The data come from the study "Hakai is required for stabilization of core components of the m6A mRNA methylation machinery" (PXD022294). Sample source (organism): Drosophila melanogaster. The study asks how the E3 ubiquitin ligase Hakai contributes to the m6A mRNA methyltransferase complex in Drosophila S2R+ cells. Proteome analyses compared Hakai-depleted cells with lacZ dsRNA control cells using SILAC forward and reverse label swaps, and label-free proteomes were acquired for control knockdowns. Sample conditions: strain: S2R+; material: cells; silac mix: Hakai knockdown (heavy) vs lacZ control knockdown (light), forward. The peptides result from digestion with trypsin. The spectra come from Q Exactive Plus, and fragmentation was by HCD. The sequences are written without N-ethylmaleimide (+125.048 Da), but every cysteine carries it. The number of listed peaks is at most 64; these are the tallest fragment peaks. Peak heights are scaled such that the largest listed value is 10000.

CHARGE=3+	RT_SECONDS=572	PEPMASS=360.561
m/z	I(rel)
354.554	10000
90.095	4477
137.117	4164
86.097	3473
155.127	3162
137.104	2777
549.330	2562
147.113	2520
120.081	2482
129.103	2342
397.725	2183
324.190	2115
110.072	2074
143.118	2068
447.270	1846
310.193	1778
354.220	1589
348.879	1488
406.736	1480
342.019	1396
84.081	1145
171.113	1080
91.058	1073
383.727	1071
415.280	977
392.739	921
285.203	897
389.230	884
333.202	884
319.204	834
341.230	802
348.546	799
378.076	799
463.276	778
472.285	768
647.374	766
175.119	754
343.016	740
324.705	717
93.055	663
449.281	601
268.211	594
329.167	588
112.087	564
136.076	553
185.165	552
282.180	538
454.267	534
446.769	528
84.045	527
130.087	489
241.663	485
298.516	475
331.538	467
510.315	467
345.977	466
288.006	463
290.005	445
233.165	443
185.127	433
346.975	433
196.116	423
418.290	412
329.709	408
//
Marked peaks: y1+ (155.127); y2+ (268.211); y3+ (415.280); y6++ (389.230); y7++ (472.285); b5++ (333.202); b6++ (406.736); b7++ (463.276); y1-H2O+ (137.117); prec-H2O+++ (354.554); Imm-Q-NH3 (84.045); Imm-L/I (86.097); Imm-H (110.072); Imm-F (120.081)
Leading candidate: K[Label:13C(6)15N(2)]R[Label:13C(6)15N(4)]PQHFIK[Label:13C(6)15N(2)], 0.30
Precursor neutral mass: 1078.661 Da